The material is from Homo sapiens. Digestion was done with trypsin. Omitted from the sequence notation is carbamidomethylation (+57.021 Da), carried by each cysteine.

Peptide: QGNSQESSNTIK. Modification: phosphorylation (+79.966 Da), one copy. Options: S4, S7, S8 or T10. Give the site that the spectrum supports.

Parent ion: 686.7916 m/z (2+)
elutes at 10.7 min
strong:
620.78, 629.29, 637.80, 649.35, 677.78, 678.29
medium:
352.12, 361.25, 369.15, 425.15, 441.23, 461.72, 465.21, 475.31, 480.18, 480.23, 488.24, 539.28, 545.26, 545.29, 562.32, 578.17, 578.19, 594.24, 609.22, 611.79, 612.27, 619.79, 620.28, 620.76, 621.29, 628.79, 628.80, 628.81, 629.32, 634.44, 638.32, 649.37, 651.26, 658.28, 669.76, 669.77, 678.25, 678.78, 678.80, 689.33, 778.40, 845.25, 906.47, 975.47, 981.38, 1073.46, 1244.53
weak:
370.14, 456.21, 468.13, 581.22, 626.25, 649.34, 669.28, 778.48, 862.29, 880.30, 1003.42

The ion evidence from y6 at 649.35, y7 at 778.40 and y8 at 906.47 matches a modified S4 and not a modification on S7. When tested against y5 at 562.32, y6 at 649.35 and y7 at 778.40, the placement at S4 holds and the placement at S8 does not. There is a fit between y5 at 562.32, y6 at 649.35 and y7 at 778.40 and S4, and none between y5 at 562.32, y6 at 649.35 and y7 at 778.40 and T10. The site is S4, and the peptide is written QGNS[+79.9663]QESSNTIK.

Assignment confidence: 0.99
Fragment annotation: 361.25 y3, 562.32 y5, 649.35 y6, 778.40 y7, 906.47 y8, 1073.46 y9, 1244.53 y11, 545.29 y5-NH3, 975.47 y9-H3PO4, 488.24 y9-H3PO4^2, 545.26 y10-H3PO4^2, 369.15 b4-H3PO4, 578.17 b5-NH3, 626.25 b6-H3PO4, 880.30 b8-H2O, 637.80 p-H3PO4^2, 677.78 p-H2O^2, 678.29 p-NH3^2